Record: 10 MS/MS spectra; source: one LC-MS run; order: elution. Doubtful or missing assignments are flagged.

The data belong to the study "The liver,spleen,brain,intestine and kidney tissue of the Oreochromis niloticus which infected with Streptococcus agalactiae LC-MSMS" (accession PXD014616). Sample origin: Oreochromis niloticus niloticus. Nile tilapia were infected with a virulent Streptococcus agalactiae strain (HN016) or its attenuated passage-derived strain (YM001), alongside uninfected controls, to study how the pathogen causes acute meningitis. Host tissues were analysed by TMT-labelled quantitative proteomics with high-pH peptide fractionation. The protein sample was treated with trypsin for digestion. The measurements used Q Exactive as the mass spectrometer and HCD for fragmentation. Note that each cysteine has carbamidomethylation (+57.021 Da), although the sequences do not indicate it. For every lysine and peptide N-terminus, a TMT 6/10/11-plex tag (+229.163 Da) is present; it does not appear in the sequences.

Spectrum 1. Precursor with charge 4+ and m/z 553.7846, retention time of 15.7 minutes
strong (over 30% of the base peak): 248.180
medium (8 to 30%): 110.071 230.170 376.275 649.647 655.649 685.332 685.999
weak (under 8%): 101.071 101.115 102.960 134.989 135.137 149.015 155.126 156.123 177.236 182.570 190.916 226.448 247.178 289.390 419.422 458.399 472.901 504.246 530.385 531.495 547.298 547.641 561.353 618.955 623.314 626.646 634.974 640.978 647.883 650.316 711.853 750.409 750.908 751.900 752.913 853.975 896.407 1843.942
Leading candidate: no peptide assigned
Measured neutral mass: 2211.109 Da

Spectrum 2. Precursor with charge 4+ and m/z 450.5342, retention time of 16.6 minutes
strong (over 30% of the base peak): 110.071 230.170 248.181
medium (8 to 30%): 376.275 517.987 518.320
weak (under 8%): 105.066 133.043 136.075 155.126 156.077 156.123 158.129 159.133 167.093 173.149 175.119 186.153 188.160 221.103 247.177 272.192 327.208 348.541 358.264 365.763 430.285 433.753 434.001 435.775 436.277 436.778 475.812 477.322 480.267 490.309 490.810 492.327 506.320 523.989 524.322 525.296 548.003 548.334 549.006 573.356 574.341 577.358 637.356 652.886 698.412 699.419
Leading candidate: not identified
Measured neutral mass: 1798.108 Da

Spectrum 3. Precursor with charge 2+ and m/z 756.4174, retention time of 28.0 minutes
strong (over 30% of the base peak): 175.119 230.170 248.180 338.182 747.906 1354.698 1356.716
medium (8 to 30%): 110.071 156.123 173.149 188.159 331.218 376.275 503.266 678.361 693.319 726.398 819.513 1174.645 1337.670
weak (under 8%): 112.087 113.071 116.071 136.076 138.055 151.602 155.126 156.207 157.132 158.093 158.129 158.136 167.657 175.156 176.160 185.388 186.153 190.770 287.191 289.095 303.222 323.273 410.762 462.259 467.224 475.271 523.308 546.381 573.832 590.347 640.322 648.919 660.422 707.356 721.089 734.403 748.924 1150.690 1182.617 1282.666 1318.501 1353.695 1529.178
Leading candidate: TMKPEEYR [0.75]
Measured neutral mass: 1510.820 Da
Fragment assignments:
230.170	whole tag
338.182	y2
175.119	y1
747.906	parent-NH3^2
819.513	b3
331.218	b1
1174.645	b6
693.319	y5
467.224	y3
112.087	imm R-NH3
158.093	y1-NH3
136.076	imm Y
523.308	b5^2
462.259	b2
303.222	a1

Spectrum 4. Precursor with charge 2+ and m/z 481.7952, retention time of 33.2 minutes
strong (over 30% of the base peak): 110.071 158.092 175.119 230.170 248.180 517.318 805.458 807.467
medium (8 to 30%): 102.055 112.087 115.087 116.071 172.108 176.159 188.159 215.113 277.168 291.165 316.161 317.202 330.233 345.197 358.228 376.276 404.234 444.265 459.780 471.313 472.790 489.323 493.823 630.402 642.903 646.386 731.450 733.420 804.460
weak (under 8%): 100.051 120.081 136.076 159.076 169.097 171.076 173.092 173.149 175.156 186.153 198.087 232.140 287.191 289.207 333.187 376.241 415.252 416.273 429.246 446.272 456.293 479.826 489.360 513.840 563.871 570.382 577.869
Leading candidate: SSILTGR [0.85]
Chemical formula: C38[13C]4H76N11[15N]O13 | Bond coverage: 6 of 6 | Measured neutral mass: 961.576 Da
Fragment assignments:
230.170	whole tag
175.119	y1
517.318	b3
158.092	y1-NH3
630.402	b4
112.087	imm R-NH3
404.234	b2
215.113	y2-NH3
489.323	a3
316.161	y3-NH3
731.450	b5
317.202	b1
472.790	parent-H2O^2
646.386	y6
232.140	y2
289.207	a1
446.272	y4
333.187	y3
429.246	y4-NH3
415.252	int. SILT
376.241	a2

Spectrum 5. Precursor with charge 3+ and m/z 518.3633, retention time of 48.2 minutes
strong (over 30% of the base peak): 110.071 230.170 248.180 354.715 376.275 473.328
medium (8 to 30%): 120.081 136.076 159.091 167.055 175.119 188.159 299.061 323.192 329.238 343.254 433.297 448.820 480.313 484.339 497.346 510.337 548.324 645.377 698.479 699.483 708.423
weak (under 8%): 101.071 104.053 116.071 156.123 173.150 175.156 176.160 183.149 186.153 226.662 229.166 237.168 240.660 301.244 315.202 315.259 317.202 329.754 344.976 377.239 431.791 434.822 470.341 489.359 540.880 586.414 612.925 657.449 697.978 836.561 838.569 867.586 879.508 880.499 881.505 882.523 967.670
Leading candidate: IPKLGLPK [0.40]
Measured neutral mass: 1552.068 Da
Fragment assignments:
230.170	whole tag
473.328	y2
376.275	y1
484.339	b5^2
343.254	b1
540.880	b6^2
315.259	a1
586.414	y3
237.168	y2^2
967.670	b5

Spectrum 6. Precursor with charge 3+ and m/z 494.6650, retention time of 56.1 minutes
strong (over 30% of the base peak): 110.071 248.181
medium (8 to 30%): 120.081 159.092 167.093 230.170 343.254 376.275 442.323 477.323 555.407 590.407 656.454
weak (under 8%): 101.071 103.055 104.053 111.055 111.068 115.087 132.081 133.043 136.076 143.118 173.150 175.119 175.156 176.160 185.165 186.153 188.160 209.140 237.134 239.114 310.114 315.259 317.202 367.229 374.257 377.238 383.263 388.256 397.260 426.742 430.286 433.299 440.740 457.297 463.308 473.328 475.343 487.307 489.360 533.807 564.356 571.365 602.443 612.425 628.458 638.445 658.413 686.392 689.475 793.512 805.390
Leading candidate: IVLTHVLTK [0.99]
Chemical formula: C64[13C]8H126N14[15N]2O16 | Bond coverage: 8 of 8 | Measured neutral mass: 1480.973 Da
Fragment assignments:
110.071	imm H
230.170	whole tag
376.275	y1
656.454	b4
590.407	y3
477.323	y2
343.254	b1
555.407	b3
442.323	b2
638.445	b4-H2O
397.260	b5^2
689.475	y4
315.259	a1
388.256	b5-H2O^2
209.140	int. HV-CO
628.458	a4
239.114	int. TH
793.512	b5
237.134	int. HV

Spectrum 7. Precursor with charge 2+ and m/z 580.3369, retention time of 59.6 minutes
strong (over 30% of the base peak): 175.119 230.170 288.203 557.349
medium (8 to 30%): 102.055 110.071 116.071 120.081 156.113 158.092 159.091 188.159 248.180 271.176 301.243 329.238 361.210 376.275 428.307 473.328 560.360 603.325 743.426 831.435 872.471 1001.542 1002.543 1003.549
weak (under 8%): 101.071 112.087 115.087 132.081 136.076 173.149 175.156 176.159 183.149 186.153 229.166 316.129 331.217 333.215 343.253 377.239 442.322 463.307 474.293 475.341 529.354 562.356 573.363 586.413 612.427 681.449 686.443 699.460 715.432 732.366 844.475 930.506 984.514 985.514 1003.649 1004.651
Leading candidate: no peptide assigned
Measured neutral mass: 1158.659 Da

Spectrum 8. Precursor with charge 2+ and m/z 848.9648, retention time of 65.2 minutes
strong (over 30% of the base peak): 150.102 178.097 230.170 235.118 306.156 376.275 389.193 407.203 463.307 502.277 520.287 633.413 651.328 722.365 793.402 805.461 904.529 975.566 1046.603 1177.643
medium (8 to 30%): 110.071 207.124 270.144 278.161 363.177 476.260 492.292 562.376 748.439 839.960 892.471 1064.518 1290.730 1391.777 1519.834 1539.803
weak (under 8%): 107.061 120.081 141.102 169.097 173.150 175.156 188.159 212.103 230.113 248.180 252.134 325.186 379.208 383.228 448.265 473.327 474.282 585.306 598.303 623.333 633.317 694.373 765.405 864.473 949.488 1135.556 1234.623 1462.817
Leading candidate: unassigned
Measured neutral mass: 1695.915 Da

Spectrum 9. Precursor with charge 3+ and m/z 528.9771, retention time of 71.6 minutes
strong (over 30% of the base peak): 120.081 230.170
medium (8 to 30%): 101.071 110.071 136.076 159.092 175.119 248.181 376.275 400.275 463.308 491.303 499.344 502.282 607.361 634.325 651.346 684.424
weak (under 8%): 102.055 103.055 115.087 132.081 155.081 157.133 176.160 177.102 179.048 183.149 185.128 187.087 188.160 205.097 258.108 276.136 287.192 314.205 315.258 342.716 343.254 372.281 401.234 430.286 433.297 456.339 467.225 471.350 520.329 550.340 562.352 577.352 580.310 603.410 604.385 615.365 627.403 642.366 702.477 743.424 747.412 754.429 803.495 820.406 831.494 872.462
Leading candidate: GLVQGFFGSSK [0.99]
Chemical formula: C68[13C]8H119N15[15N]2O19 | Bond coverage: 10 of 10 | Measured neutral mass: 1583.909 Da
Fragment assignments:
120.081	imm F
230.170	whole tag
376.275	y1
684.424	b5
607.361	y4
499.344	b3
101.071	imm Q
400.275	b2
463.308	y2
627.403	b4
550.340	y3
803.495	a6
287.192	b1
754.429	y5
831.494	b6
177.102	int. GF-CO
372.281	a2
205.097	int. GF
471.350	a3

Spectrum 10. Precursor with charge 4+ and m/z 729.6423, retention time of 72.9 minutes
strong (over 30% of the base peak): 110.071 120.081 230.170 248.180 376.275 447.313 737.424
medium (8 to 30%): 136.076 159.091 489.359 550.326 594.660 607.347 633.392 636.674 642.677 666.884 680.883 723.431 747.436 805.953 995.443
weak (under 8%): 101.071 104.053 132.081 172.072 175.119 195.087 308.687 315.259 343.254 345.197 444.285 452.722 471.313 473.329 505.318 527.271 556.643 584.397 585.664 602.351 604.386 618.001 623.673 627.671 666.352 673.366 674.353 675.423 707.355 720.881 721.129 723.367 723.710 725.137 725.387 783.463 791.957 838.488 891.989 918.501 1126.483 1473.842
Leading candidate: no reliable match
Measured neutral mass: 2914.540 Da